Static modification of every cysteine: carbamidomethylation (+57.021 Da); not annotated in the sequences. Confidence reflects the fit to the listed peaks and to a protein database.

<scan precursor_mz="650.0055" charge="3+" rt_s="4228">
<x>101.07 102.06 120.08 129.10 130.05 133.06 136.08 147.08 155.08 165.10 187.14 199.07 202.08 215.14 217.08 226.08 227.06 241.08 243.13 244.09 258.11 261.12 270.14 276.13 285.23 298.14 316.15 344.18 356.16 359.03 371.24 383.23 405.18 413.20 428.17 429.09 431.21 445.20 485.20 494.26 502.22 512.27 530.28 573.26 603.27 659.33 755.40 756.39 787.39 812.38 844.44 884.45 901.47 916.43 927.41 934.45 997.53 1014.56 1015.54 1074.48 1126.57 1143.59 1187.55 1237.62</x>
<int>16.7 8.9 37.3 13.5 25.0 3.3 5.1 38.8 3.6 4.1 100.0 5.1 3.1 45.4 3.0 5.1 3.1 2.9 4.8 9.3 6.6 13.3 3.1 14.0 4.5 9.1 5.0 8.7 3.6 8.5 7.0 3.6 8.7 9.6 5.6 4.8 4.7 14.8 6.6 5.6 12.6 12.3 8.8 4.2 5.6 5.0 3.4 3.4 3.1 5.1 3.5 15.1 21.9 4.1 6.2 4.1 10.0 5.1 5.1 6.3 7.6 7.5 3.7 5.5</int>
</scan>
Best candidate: TLESVFQELGKLTGPSNQ - 99%
PTMs: none
Elemental formula: C85H138N22O30
Calculated mass: 1946.9949 Da
Share of listed intensity explained: 79%
Bond coverage: 12 of 17
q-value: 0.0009
Protein: Secretogranin-2 (Scg2, Q03517)
Order not fixed by the main ion series: T1-L2, F6-Q7, G10-L12, P15-S16
Identified fragments: 187.14 (a2) | 215.14 (b2) | 147.08 (y1) | 120.08 (F immonium) | 130.05 (y1-NH3) | 901.47 (y9) | 884.45 (y9-NH3) | 445.20 (y4) | 276.13 (int. FQ) | 261.12 (y2) | 502.22 (y5) | 512.27 (b5-H2O) | 997.53 (y10-NH3) | 413.20 (b4-H2O) | 244.09 (y2-NH3) | 298.14 (int. ESV-H2O) | 102.06 (E immonium) | 530.28 (b5) | 344.18 (b3) | 405.18 (int. FQE) | 1126.57 (y11-NH3) | 1143.59 (y11) | 485.20 (y5-NH3) | 258.11 (int. QE) | 603.27 (y6) | 428.17 (y4-NH3) | 1014.56 (y10) | 199.07 (int. ES-H2O) | 659.33 (b6-H2O) | 316.15 (int. ESV) | 243.13 (int. LE) | 431.21 (b4) | 934.45 (b8) | 916.43 (b8-H2O) | 356.16 (int. GPSN) | 155.08 (int. GP) | 202.08 (int. SN) | 217.08 (int. ES)

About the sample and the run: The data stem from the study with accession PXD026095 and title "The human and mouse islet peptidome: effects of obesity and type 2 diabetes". The study's record names Homo sapiens and Mus musculus. A protease was not used on the sample before the peptides were measured. Measured on Q Exactive.